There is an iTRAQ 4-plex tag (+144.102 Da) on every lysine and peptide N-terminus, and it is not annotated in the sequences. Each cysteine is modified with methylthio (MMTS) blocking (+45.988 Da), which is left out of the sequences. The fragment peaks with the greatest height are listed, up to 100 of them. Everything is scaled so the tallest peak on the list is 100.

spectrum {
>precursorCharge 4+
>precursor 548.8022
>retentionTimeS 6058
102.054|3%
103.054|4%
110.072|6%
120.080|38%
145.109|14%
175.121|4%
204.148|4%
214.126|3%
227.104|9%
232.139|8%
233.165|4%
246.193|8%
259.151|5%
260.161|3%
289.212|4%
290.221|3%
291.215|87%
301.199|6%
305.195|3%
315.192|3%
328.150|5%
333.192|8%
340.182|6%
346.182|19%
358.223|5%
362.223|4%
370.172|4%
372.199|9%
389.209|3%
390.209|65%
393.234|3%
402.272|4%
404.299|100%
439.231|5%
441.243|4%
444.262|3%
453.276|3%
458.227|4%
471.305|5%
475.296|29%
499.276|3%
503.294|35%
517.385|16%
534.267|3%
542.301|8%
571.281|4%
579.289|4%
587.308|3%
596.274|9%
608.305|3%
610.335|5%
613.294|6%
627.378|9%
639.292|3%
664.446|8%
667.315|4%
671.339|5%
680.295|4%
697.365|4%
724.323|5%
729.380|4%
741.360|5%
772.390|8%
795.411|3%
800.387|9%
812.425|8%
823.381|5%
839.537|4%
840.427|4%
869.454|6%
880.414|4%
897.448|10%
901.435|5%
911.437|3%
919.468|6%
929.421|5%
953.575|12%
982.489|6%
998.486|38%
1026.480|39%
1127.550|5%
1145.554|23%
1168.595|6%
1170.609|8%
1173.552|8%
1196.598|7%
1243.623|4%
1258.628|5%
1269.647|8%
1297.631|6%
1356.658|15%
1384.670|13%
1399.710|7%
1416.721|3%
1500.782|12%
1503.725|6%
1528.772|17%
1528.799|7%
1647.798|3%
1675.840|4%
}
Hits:
1) STGIPETERAGVGEFILK, 99%
Chemical formula: C92[13C]6H162N24[15N]2O30; Mass error: -13.4 ppm; Backbone bonds with an ion: 11 of 17; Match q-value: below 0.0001; Taxon: Acidithiobacillus ferrooxidans
Marked peaks: 291.215 [y1], 404.299 [y2], 517.385 [y3], 664.446 [y4], 475.296 [y7++], 232.139 [b1], 333.192 [b2], 390.209 [b3], 503.294 [b4], 729.380 [b6], 1243.623 [b11], 1399.710 [b13], 1528.772 [b14], 1675.840 [b15], 372.199 [b3-H2O], 812.425 [b7-H2O], 1168.595 [b10-H2O], 204.148 [a1], 305.195 [a2], 1500.782 [a14], 227.104 [PE internal], 328.150 [PET internal], 613.294 [PETER internal], 102.054 [E immonium], 120.080 [F immonium], 145.109 [intact tag]

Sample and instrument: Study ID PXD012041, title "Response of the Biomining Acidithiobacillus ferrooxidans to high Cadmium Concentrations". Taxon: Acidithiobacillus ferrooxidans ATCC 53993. Enzymatic digestion was performed using trypsin. The mass spectrometer was TripleTOF 5600.